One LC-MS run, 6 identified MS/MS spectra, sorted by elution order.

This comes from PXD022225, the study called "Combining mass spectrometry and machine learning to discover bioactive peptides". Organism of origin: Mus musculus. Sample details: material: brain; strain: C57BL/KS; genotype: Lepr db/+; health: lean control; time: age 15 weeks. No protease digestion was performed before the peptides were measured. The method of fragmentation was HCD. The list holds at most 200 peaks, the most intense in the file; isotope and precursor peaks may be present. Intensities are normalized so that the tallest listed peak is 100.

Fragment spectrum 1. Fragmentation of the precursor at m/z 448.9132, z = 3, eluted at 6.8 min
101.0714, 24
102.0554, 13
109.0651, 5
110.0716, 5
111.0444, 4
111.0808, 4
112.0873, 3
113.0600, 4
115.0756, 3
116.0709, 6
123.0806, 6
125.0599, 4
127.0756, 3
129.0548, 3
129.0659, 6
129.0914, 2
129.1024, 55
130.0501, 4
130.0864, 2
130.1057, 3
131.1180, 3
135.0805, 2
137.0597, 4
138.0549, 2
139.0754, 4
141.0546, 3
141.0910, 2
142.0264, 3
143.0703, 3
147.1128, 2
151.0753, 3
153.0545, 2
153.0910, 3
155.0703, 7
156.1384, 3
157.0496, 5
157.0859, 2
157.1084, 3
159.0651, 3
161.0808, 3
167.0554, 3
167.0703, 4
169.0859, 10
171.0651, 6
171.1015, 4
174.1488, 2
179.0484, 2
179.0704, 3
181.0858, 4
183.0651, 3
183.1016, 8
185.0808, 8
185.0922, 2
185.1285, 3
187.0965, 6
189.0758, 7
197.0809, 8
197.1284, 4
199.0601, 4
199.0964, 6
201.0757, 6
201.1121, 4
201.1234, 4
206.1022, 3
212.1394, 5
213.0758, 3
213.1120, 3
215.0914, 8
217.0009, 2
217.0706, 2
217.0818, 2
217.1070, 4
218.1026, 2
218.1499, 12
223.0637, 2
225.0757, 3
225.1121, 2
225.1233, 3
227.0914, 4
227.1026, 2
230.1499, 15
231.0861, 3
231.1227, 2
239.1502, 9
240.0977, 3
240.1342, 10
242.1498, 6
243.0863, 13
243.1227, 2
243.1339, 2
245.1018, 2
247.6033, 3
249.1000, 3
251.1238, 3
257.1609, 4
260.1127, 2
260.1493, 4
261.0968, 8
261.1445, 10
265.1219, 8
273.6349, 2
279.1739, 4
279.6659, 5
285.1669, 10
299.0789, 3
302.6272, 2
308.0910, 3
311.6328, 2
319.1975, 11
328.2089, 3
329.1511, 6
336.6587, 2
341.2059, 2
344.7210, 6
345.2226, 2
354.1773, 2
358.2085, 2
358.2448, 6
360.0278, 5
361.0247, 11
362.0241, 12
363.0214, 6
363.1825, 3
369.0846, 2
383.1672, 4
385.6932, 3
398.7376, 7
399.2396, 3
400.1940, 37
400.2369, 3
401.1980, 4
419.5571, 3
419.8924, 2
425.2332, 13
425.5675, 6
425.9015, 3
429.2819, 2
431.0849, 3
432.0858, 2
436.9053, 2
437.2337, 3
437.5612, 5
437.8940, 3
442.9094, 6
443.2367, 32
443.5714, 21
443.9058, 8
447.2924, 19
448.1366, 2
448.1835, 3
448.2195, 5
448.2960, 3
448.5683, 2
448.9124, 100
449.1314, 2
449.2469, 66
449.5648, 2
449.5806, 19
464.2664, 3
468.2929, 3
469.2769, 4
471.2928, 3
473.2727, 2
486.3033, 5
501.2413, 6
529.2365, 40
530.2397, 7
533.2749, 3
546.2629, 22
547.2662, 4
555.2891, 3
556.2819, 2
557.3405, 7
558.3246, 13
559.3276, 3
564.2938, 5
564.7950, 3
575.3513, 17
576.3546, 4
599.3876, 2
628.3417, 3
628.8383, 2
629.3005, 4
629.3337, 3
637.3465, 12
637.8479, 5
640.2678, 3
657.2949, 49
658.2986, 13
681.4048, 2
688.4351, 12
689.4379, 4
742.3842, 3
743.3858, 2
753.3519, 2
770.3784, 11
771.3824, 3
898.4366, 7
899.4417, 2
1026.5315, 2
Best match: RQDEQLQKTKA - 99%
What each peak is: 101.0714 imm. Q; 102.0554 imm. E; 112.0873 imm. R-NH3; 201.1234 y2-NH3; 218.1499 y2; 265.1219 b4(2+); 279.1739 y5-H2O(2+); 279.6659 y5-NH3(2+); 285.1669 b2; 319.1975 y3; 329.1511 b5(2+); 344.7210 y6(2+); 345.2226 y6(2+) iso1; 358.2085 QKT internal; 358.2448 KTK internal; 383.1672 b3-NH3; 385.6932 b6(2+); 400.1940 b3; 400.2369 y7-NH3(2+); 401.1980 b3 iso1; 429.2819 y4-H2O; 442.9094 precursor-H2O(3+); 443.2367 precursor-NH3(3+); 443.5714 precursor-NH3(3+) iso1; 443.9058 precursor-NH3(3+) iso2; 447.2924 y4; 448.9124 precursor(3+); 449.2469 precursor(3+) iso1; 449.5806 precursor(3+) iso2; 464.2664 y8-H2O(2+); 471.2928 LQKT internal; 473.2727 y8(2+); 486.3033 QKTK internal; 501.2413 a4; 529.2365 b4; 530.2397 b4 iso1; 555.2891 b9-H2O(2+); 557.3405 y5-H2O; 558.3246 y5-NH3; 559.3276 y5-NH3 iso1; 564.2938 b9(2+); 564.7950 b9(2+) iso1; 575.3513 y5; 576.3546 y5 iso1; 628.3417 b10(2+); 628.8383 b10(2+) iso1; 629.3005 a5; 640.2678 b5-NH3; 657.2949 b5; 658.2986 b5 iso1; 688.4351 y6; 689.4379 y6 iso1; 742.3842 a6; 743.3858 a6 iso1; 753.3519 b6-NH3; 770.3784 b6; 771.3824 b6 iso1; 898.4366 b7; 899.4417 b7 iso1; 1026.5315 b8

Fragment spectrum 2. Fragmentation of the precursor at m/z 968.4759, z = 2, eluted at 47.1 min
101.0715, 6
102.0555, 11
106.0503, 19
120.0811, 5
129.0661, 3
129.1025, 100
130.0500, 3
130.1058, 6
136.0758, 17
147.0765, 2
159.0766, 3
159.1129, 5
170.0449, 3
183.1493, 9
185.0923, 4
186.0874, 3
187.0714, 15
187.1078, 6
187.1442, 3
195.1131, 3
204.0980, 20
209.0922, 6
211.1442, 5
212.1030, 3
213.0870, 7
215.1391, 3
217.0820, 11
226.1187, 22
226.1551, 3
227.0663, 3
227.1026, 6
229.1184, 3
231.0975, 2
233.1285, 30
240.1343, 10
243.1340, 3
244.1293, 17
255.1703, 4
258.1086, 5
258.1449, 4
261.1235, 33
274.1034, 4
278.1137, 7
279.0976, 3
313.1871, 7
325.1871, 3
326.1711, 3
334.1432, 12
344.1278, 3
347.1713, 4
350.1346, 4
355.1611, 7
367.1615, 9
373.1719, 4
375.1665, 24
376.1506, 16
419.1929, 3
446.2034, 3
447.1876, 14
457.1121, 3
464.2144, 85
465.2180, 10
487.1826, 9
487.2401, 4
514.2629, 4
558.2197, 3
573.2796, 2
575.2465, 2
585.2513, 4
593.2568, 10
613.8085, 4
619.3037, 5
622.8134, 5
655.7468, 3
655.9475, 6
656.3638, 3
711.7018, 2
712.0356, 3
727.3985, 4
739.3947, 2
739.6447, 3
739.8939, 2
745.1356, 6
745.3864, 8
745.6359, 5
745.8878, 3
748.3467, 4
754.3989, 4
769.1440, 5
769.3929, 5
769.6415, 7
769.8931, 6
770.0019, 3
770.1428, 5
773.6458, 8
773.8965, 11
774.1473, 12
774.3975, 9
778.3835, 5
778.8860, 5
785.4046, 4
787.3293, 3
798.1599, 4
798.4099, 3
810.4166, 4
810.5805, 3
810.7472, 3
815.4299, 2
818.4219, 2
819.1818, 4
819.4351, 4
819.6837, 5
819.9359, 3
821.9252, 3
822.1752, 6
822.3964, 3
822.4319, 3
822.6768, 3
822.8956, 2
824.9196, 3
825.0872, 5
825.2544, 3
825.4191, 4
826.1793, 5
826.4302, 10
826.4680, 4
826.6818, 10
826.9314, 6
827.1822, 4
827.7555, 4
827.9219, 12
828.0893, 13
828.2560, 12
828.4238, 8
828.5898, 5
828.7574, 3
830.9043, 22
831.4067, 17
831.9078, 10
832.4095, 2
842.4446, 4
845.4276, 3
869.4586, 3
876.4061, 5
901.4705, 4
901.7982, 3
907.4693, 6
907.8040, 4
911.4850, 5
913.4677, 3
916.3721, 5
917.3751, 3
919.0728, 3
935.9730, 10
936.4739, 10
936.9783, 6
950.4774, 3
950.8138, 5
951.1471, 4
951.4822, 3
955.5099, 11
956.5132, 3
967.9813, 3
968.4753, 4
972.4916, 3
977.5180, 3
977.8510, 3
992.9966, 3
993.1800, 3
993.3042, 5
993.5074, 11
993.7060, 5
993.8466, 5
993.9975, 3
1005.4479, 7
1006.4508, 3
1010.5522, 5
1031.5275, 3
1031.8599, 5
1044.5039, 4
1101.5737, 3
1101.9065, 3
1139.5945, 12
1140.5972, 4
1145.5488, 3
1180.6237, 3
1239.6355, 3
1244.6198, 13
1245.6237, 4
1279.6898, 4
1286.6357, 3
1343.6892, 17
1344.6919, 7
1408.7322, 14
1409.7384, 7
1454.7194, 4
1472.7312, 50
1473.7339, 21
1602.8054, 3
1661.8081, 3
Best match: SVM[Oxidation]PSPKVSDTVVEPYNA - 99%
What each peak is: 102.0555 imm. E; 136.0758 imm. Y; 159.1129 a2; 186.0874 y2-H2O; 187.0714 y2-NH3; 187.1078 b2; 204.0980 y2; 313.1871 SPK internal; 326.1711 VEP internal; 334.1432 b3; 350.1346 y3-NH3; 367.1615 y3; 375.1665 PYN internal; 446.2034 y4-H2O; 447.1876 y4-NH3; 464.2144 y4; 465.2180 y4 iso1; 573.2796 b11(2+); 575.2465 y5-H2O; 593.2568 y5; 613.8085 b12-H2O(2+); 622.8134 b12(2+); 825.4191 b8-NH3; 842.4446 b8; 936.4739 precursor-CH4SO(2+); 936.9783 precursor-CH4SO(2+) iso1; 968.4753 precursor(2+); 1044.5039 b10; 1145.5488 b11; 1180.6237 b12-CH4SO; 1244.6198 b12; 1245.6237 b12 iso1; 1279.6898 b13-CH4SO; 1343.6892 b13; 1344.6919 b13 iso1; 1408.7322 b14-CH4SO; 1409.7384 b14-CH4SO iso1; 1454.7194 b14-H2O; 1472.7312 b14; 1473.7339 b14 iso1; 1602.8054 y15

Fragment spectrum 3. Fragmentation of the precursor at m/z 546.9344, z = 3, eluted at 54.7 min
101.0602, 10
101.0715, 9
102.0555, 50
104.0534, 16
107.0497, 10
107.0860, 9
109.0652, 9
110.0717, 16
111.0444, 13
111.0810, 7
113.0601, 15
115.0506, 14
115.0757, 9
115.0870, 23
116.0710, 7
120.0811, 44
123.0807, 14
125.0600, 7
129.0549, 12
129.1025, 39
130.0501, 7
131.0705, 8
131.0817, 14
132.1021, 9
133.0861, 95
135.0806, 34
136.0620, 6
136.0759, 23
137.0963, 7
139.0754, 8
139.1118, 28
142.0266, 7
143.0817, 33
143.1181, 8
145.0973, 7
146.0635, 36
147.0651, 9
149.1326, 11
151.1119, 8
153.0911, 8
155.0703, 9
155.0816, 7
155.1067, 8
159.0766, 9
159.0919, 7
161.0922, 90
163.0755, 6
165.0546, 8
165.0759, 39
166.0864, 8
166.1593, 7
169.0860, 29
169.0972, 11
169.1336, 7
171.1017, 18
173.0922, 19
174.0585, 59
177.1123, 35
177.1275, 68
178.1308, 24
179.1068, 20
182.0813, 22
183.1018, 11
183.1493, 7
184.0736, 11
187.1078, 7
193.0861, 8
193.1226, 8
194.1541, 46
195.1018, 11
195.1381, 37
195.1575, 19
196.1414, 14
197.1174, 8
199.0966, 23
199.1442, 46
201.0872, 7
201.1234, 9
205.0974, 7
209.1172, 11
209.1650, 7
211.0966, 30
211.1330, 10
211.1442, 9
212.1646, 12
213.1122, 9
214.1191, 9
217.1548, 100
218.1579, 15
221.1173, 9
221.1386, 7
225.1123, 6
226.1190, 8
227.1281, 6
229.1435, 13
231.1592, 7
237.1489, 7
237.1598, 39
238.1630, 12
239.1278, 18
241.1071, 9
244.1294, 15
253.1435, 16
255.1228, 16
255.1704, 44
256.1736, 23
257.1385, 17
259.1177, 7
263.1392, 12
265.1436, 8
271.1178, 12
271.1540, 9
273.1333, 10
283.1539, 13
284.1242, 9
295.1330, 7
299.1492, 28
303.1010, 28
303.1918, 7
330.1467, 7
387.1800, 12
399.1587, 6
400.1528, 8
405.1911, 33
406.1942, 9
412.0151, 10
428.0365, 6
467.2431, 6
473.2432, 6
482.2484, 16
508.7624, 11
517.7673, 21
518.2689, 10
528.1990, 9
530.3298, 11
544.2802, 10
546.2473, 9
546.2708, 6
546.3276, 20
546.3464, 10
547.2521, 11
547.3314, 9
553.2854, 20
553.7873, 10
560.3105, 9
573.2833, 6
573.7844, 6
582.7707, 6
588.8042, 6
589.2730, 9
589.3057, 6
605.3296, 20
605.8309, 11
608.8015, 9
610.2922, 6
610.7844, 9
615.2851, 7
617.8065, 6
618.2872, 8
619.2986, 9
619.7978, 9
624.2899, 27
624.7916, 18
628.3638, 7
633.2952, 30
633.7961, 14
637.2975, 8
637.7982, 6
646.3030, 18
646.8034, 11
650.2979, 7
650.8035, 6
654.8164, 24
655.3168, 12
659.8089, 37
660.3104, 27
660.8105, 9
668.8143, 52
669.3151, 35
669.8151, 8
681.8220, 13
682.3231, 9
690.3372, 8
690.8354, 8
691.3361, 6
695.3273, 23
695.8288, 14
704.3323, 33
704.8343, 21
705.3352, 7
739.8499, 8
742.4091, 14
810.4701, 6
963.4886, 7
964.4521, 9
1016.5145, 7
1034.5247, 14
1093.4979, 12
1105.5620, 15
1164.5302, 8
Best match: [Acetyl]-MEPLHKDAETAAAAAA - 99%
What each peak is: 102.0555 imm. E; 104.0534 imm. M; 110.0717 imm. H; 143.0817 y2-H2O; 146.0635 a1; 147.0651 a1 iso1; 161.0922 y2; 174.0585 b1; 214.1191 y3-H2O; 226.1190 TAA-H2O internal; 244.1294 TAA internal; 303.1010 b2; 400.1528 b3; 624.2899 b11-H2O(2+); 624.7916 b11-H2O(2+) iso1; 633.2952 b11(2+); 633.7961 b11(2+) iso1; 650.2979 b5; 659.8089 b12-H2O(2+); 660.3104 b12-H2O(2+) iso1; 660.8105 b12-H2O(2+) iso2; 668.8143 b12(2+); 669.3151 b12(2+) iso1; 669.8151 b12(2+) iso2; 695.3273 b13-H2O(2+); 695.8288 b13-H2O(2+) iso1; 704.3323 b13(2+); 704.8343 b13(2+) iso1; 705.3352 b13(2+) iso2; 739.8499 b14(2+); 964.4521 b8; 1093.4979 b9

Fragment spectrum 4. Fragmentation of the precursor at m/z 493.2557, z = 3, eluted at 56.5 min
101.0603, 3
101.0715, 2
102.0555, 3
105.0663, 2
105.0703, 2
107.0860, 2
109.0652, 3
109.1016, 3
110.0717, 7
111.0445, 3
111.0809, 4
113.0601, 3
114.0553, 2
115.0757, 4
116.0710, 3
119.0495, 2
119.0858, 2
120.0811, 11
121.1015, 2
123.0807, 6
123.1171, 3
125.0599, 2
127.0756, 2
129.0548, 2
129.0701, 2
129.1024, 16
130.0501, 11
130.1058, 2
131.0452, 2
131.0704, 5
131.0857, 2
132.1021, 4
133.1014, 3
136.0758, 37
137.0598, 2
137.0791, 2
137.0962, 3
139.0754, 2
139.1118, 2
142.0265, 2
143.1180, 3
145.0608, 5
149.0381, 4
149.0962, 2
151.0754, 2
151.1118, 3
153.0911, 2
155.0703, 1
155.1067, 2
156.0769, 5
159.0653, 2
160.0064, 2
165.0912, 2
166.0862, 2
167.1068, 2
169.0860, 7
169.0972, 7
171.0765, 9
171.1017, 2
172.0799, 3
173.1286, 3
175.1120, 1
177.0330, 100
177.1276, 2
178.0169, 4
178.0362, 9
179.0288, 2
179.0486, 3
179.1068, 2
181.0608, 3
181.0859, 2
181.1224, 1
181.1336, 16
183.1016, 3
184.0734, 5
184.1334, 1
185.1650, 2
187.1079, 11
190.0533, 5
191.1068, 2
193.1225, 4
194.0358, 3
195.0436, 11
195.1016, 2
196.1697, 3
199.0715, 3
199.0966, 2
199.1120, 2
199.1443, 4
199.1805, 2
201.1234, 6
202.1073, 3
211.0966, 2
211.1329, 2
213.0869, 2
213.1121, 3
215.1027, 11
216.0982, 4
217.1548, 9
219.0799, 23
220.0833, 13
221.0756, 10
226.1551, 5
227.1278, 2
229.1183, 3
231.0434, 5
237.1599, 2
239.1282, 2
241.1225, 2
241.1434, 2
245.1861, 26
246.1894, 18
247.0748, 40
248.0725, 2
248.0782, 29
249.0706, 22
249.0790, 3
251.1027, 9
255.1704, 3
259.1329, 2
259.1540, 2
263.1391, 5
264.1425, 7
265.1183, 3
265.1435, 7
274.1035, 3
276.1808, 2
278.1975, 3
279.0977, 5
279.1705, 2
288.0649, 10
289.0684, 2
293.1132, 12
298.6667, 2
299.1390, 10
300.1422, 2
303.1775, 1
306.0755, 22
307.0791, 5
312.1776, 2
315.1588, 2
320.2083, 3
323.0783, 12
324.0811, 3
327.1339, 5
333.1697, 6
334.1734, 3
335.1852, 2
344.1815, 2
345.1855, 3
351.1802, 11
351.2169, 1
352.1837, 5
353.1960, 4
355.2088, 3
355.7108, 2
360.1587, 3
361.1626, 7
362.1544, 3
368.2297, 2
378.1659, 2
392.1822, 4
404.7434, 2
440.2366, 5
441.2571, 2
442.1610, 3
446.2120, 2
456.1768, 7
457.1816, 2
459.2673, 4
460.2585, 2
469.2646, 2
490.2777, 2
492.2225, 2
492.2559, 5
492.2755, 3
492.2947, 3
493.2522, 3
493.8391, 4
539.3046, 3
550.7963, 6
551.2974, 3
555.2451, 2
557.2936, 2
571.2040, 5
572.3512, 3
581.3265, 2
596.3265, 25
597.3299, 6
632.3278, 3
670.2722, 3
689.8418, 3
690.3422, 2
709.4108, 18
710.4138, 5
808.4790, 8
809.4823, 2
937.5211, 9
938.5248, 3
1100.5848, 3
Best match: VDYYEVLGVQRH - 99%
What each peak is: 101.0715 imm. Q; 102.0555 imm. E; 110.0717 imm. H; 136.0758 imm. Y; 137.0791 imm. Y iso1; 156.0769 y1; 187.1079 a2; 215.1027 b2; 298.6667 y5(2+); 312.1776 y2; 355.2088 y6(2+); 355.7108 y6(2+) iso1; 360.1587 b3-H2O; 378.1659 b3; 392.1822 YEV internal; 404.7434 y7(2+); 440.2366 y3; 441.2571 GVQR internal; 442.1610 DYY internal; 456.1768 YYE internal; 457.1816 YYE internal iso1; 460.2585 y8-H2O(2+); 469.2646 y8(2+); 493.2522 precursor(3+); 539.3046 y4; 550.7963 y9(2+); 551.2974 y9(2+) iso1; 555.2451 YYEV internal; 571.2040 DYYE internal; 596.3265 y5; 597.3299 y5 iso1; 632.3278 y10(2+); 670.2722 b5; 689.8418 y11(2+); 690.3422 y11(2+) iso1; 709.4108 y6; 710.4138 y6 iso1; 808.4790 y7; 809.4823 y7 iso1; 937.5211 y8; 938.5248 y8 iso1; 1100.5848 y9

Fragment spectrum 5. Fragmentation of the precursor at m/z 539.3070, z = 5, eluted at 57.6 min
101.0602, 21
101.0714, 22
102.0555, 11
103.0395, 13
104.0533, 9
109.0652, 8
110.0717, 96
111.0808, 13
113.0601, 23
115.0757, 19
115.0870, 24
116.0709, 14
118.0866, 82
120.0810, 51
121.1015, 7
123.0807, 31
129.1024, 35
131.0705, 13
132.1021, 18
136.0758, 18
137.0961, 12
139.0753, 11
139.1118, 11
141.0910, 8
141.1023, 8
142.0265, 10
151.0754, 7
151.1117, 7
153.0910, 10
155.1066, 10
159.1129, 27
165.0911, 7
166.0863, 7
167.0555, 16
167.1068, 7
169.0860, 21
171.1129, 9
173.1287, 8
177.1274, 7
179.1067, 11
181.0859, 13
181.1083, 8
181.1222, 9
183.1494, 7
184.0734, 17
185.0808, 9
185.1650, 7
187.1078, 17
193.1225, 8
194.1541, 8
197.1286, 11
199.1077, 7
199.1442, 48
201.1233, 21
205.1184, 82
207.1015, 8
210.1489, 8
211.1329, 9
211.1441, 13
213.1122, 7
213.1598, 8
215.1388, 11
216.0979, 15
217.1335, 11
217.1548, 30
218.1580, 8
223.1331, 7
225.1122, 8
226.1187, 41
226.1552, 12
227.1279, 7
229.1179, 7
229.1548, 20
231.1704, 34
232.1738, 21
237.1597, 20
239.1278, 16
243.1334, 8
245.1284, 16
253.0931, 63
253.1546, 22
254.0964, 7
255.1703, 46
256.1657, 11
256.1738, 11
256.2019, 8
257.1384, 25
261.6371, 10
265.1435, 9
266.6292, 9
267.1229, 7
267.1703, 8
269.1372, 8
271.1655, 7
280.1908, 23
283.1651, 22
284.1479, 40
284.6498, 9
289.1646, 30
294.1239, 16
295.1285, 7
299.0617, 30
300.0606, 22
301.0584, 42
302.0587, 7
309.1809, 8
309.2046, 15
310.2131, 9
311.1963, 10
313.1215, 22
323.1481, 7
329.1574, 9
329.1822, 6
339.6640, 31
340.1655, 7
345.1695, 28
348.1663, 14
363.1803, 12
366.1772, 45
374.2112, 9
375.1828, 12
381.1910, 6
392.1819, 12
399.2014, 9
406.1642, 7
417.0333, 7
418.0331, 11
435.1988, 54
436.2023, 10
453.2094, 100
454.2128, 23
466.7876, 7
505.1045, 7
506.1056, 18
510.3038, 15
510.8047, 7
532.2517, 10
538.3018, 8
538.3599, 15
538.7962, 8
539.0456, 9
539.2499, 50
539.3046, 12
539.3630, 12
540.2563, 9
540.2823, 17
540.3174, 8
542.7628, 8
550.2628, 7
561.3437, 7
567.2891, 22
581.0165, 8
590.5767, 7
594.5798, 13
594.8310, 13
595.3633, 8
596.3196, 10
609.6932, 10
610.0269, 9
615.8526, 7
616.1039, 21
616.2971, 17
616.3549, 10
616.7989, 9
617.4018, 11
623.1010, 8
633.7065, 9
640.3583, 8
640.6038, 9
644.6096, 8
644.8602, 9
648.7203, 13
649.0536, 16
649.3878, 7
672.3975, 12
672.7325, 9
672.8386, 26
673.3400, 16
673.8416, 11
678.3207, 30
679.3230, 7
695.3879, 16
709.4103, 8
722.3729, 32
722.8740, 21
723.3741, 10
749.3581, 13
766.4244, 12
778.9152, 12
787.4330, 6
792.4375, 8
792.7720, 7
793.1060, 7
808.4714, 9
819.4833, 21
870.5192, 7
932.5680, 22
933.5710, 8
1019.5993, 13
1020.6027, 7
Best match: HDISPQAPTHFLVIPKKHISQISV - 90%
What each peak is: 101.0714 imm. Q; 110.0717 imm. H; 118.0866 y1; 120.0810 imm. F; 187.1078 y2-H2O; 205.1184 y2; 253.0931 b2; 254.0964 b2 iso1; 266.6292 b5-H2O(2+); 310.2131 VIP internal; 329.1822 ISQ internal; 339.6640 b6(2+); 340.1655 b6(2+) iso1; 348.1663 b3-H2O; 366.1772 b3; 375.1828 b7(2+); 435.1988 b4-H2O; 436.2023 b4-H2O iso1; 453.2094 b4; 454.2128 b4 iso1; 532.2517 b5-H2O; 539.3046 precursor(5+); 542.7628 b10(2+); 550.2628 b5; 596.3196 PTHFL internal; 616.2971 b11(2+); 616.7989 b11(2+) iso1; 648.7203 y17(3+); 649.0536 y17(3+) iso1; 649.3878 y17(3+) iso2; 672.3975 y18(3+); 672.7325 y18(3+) iso1; 672.8386 b12(2+); 673.3400 b12(2+) iso1; 673.8416 b12(2+) iso2; 678.3207 b6; 679.3230 b6 iso1; 695.3879 PTHFLV internal; 722.3729 b13(2+); 722.8740 b13(2+) iso1; 723.3741 b13(2+) iso2; 749.3581 b7; 778.9152 b14(2+); 792.4375 b21(3+); 792.7720 b21(3+) iso1; 793.1060 b21(3+) iso2

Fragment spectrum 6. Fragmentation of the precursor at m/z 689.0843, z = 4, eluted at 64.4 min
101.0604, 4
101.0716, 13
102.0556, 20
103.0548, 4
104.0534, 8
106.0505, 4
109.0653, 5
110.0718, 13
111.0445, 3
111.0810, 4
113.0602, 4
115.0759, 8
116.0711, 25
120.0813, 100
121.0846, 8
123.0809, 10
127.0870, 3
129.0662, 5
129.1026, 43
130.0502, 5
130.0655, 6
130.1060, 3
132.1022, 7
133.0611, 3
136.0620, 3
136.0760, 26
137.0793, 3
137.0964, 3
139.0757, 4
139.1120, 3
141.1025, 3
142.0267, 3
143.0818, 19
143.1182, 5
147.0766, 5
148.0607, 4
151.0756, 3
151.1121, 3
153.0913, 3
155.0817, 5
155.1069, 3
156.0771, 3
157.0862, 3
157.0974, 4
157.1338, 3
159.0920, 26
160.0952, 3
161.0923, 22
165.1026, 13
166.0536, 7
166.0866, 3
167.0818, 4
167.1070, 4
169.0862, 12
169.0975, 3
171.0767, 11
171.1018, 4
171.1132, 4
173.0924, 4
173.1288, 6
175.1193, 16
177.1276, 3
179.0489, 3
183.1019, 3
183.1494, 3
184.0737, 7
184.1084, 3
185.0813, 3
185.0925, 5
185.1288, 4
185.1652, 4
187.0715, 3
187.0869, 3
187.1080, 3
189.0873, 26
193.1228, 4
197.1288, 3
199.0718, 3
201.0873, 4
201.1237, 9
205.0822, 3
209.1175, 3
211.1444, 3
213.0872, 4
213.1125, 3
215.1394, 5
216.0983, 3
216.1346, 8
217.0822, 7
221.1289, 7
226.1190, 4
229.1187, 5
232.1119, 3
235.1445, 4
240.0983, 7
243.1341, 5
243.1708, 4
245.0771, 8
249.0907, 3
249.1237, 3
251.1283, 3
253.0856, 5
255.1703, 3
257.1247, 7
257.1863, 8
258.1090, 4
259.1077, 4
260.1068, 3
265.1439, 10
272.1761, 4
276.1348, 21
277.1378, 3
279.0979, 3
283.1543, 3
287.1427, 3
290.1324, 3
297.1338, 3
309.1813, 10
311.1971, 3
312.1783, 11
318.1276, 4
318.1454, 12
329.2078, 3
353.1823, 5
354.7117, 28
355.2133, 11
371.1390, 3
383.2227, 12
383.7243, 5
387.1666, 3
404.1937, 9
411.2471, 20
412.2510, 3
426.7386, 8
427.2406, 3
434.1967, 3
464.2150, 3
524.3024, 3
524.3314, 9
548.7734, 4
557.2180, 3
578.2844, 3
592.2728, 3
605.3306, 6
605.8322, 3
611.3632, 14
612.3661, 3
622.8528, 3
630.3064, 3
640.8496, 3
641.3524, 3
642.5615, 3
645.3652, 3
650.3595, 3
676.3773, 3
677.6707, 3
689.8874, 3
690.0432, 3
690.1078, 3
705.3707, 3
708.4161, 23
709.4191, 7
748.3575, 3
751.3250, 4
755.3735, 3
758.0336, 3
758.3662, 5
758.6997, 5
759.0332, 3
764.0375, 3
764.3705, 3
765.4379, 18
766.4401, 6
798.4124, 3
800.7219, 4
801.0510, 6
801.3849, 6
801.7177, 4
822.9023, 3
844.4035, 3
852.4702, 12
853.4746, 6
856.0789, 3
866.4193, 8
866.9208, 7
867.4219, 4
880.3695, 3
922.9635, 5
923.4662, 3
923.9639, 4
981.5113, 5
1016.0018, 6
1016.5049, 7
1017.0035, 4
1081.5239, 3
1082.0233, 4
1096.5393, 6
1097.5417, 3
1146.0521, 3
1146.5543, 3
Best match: STFQQMWISKQEYDESGPSIVHR - 99%
What each peak is: 101.0716 imm. Q; 102.0556 imm. E; 104.0534 imm. M; 110.0718 imm. H; 120.0813 imm. F; 121.0846 imm. F iso1; 127.0870 GP-CO internal; 136.0760 imm. Y; 137.0793 imm. Y iso1; 155.0817 GP internal; 157.0974 PS-CO internal; 159.0920 imm. W; 160.0952 imm. W iso1; 161.0923 a2; 167.0818 PS-H2O internal; 171.0767 b2-H2O; 173.1288 IS-CO internal; 175.1193 y1; 185.0925 PS internal; 189.0873 b2; 199.0718 ES-H2O internal; 201.1237 IS internal; 216.1346 SK internal; 217.0822 ES internal; 221.1289 TF-CO internal; 232.1119 QM-CO internal; 240.0983 QE-H2O internal; 245.0771 DE internal; 249.1237 TF internal; 257.1247 QQ internal; 258.1090 QE internal; 260.1068 QM internal; 276.1348 FQ internal; 277.1378 FQ internal iso1; 279.0979 YD internal; 290.1324 MW-CO internal; 312.1783 y2; 318.1276 MW internal; 318.1454 b3-H2O; 354.7117 y6(2+); 355.2133 y6(2+) iso1; 383.2227 y7(2+); 383.7243 y7(2+) iso1; 404.1937 FQQ internal; 411.2471 y3; 412.2510 y3 iso1; 426.7386 y8(2+); 427.2406 y8(2+) iso1; 464.2150 b4; 524.3314 y4; 548.7734 y10(2+); 592.2728 b5; 611.3632 y5; 612.3661 y5 iso1; 630.3064 y11(2+); 677.6707 y17(3+); 708.4161 y6; 709.4191 y6 iso1; 764.0375 y19(3+); 764.3705 y19(3+) iso1; 765.4379 y7; 766.4401 y7 iso1; 822.9023 y14(2+); 852.4702 y8; 853.4746 y8 iso1; 866.4193 y15(2+); 866.9208 y15(2+) iso1; 867.4219 y15(2+) iso2; 922.9635 y16(2+); 923.4662 y16(2+) iso1; 923.9639 y16(2+) iso2; 981.5113 y9; 1016.0018 y17(2+); 1016.5049 y17(2+) iso1; 1017.0035 y17(2+) iso2; 1081.5239 y18(2+); 1082.0233 y18(2+) iso1; 1096.5393 y10; 1097.5417 y10 iso1